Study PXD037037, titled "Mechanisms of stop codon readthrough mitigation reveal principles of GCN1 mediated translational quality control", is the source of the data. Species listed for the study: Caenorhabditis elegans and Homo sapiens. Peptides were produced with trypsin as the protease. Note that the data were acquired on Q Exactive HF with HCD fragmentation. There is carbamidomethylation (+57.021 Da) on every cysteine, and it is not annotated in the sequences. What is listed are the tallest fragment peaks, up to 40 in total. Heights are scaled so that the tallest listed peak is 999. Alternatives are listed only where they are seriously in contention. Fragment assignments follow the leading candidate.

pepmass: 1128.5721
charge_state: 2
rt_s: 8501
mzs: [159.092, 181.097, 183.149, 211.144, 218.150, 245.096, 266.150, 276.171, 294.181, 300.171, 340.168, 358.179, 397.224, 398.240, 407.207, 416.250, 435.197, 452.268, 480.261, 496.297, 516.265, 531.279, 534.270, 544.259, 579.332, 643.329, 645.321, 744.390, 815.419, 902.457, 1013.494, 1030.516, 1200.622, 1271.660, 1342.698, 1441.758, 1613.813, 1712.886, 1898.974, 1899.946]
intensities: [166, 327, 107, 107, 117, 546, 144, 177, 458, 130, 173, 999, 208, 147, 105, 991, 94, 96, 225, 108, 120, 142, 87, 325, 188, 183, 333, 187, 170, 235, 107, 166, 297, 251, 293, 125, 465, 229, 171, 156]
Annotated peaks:
y2 +AK: 218.150
y4 +PT: 416.250
y5 +D: 531.279
y6 +N: 645.321
y7 +V: 744.390
y8 +A: 815.419
y9 +S: 902.457
y10 +Q: 1030.516
y12 +GI: 1200.622
y13 +A: 1271.660
y14 +A: 1342.698
y15 +V: 1441.758
y17 +GD: 1613.813
y18 +V: 1712.886
y19 +W: 1898.974
b2 +M(+15.99)P: 245.096
b3 +I: 358.179
b4 +W: 544.259
b5 +V: 643.329
y4-H2O: 398.240
y10-NH3: 1013.494
b2-CH4SO: 181.097
b3-CH4SO: 294.181
b3-H2O: 340.168
b4-CH4SO: 480.261
b5-CH4SO: 579.332
a4: 516.265
internal PI-CO: 183.149
internal PI: 211.144
internal IW: 300.171
internal PIW: 397.224
Imm-W: 159.092
Candidates:
  M(+15.99)PIWVGDVAAGIQSAVNDPTAK (high, 99%)
Mods: oxidation on M1 | Chemical formula: C99H158N26O32S | Share of listed intensity explained: 90% | Cleavages seen: 16 of 21 | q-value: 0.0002 | From protein: NADH dehydrogenase [ubiquinone] 1 alpha subcomplex subunit 9, mitochondrial (nduf-9, Q9N3H3) | Position in protein: 254-275 | Neutral mass: 2255.130 Da